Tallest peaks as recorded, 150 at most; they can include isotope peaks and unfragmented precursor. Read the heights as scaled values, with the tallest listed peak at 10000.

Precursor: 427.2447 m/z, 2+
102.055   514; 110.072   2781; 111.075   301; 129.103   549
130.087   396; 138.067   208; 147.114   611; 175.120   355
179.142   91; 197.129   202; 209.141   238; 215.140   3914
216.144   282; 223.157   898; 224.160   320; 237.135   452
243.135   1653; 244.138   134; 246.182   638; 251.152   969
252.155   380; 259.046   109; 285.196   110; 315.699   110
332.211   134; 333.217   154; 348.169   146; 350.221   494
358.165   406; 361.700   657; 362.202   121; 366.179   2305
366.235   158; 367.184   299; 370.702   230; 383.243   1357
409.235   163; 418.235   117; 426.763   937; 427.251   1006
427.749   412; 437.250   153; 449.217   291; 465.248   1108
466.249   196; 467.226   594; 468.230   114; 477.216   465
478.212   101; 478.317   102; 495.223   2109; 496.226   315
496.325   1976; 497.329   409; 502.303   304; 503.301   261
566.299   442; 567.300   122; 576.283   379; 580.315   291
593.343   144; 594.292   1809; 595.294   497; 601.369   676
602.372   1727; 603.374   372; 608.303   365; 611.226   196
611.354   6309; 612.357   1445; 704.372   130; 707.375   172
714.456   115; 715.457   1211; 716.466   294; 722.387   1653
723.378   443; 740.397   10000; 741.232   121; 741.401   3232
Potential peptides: {"IEDLHVK": "99%"}
PTMs: none
Calculated monoisotopic mass: 852.4705 Da
Explained intensity: 73%
Backbone bonds with an ion: 6 of 6
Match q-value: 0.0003
Precursor neutral mass: 852.475 Da
Residues the ladder does not order: none
What each peak is:
147.114: y1
246.182: y2
383.243: y3
496.325: y4
611.354: y5
740.397: y6
370.702: y6^2+
243.135: b2
358.165: b3
608.303: b5
707.375: b6
129.103: y1-H2O
130.087: y1-NH3
478.317: y4-H2O
593.343: y5-H2O
722.387: y6-H2O
723.378: y6-NH3
361.700: y6-H2O^2+
215.140: a2
580.315: a5
418.235: precursor-H2O^2+
209.141: int. HV-CO
237.135: int. HV
366.179: int. DLH
465.248: int. DLHV
495.223: int. EDLH
102.055: imm. E
110.072: imm. H
111.075: imm. H 13C
216.144: a2 13C
244.138: b2 13C
362.202: y6-H2O^2+ 13C
367.184: int. DLH 13C
466.249: int. DLHV 13C
496.226: int. EDLH 13C
497.329: y4 13C
612.357: y5 13C
741.401: y6 13C
Probable co-eluting peptide: HLVVVER [z=2] - y1 175.120, b2 251.152, b3 350.221, y4 502.303, y5 601.369, y6 714.456

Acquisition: Conditions of this sample: material: cells; genotype: wild type; treatment: electron donor: methanol; dose: 20 mM; medium: sulfate basal medium with cobalt and vitamin B12; time: mid-exponential phase. The protease used was trypsin. Recorded with HCD fragmentation (instrument: Orbitrap Exploris 480).